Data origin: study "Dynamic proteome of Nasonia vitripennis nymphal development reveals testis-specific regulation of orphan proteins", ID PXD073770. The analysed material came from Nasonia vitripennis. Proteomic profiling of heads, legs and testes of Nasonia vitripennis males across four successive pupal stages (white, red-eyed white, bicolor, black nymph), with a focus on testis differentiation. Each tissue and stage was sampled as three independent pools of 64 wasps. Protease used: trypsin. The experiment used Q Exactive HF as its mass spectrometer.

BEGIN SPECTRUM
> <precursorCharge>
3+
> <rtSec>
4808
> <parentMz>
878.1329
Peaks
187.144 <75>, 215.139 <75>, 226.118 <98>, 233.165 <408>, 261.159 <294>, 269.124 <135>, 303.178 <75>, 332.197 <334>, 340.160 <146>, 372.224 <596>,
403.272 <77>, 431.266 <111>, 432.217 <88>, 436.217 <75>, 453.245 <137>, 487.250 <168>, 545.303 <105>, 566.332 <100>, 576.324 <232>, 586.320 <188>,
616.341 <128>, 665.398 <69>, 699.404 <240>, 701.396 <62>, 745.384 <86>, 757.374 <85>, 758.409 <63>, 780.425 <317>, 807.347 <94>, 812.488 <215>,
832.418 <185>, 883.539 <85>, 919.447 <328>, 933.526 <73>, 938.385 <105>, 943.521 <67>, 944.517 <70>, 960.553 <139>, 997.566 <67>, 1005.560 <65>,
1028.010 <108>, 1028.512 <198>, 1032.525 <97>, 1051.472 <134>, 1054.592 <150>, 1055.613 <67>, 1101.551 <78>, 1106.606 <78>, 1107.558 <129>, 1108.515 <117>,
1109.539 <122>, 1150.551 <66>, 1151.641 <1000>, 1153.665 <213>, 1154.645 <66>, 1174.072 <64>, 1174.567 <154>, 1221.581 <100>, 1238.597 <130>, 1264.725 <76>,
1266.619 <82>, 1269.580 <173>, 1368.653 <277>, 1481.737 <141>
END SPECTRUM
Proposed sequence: FIAVMYDDKEGVIPGNALIVDPQK - fairly high, 90%
PTMs: none
Molecular formula: C120H190N28O36S
Theoretical neutral mass: 2631.3618 Da
Precursor mass error: +5.7 ppm
Explained intensity: 55%
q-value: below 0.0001
Observed mass: 2631.377 Da
Order taken from the database: F1-I2, M5-G11, N16-A17, P22-K24
Peaks accounted for: y11 at 1151.641; y3 at 372.224; a2 at 233.165; b3 at 332.197; b2 at 261.159; b12 at 1368.653; y6 at 699.404; y11^2 at 576.324; y7 at 812.488; y5 at 586.320; b11 at 1269.580; y4 at 487.250; y10 at 1054.592; int PGNA at 340.160; b13 at 1481.737; int PGNAL at 453.245; int PGN at 269.124; b4 at 431.266; int PGNALI at 566.332; int PQ at 226.118; y20^2 at 1101.551; a4 at 403.272; y12 at 1264.725; y9 at 997.566